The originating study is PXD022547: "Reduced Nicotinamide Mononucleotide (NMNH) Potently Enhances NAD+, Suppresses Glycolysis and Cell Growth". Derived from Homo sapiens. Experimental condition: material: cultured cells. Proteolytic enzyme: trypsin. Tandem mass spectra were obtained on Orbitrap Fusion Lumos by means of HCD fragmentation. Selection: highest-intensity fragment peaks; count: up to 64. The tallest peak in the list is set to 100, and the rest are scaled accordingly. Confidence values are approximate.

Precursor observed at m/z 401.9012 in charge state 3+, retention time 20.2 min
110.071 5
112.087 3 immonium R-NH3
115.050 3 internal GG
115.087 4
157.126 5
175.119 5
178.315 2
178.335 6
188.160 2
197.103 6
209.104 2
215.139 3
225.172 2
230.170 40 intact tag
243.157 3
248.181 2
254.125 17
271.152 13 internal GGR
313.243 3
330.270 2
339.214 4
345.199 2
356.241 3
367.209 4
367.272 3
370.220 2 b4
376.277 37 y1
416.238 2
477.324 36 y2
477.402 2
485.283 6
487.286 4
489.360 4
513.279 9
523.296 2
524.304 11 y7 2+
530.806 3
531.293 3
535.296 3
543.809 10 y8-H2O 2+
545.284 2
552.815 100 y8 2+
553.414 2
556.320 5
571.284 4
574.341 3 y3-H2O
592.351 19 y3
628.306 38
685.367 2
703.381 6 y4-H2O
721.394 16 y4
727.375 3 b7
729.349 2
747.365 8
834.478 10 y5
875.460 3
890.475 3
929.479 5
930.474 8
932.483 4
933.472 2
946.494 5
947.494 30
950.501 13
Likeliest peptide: VGGRLEDTK[+229.1629]
Estimated confidence: near certain
Mods: a TMT 6/10/11-plex tag on K9
Chemical formula: C48[13C]4H91N14[15N]O17
Error: -0.3 ppm
Explained intensity: 55%
Backbone bonds with an ion: 7 of 8
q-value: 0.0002
Taxon: Homo sapiens
Measured neutral mass: 1202.682 Da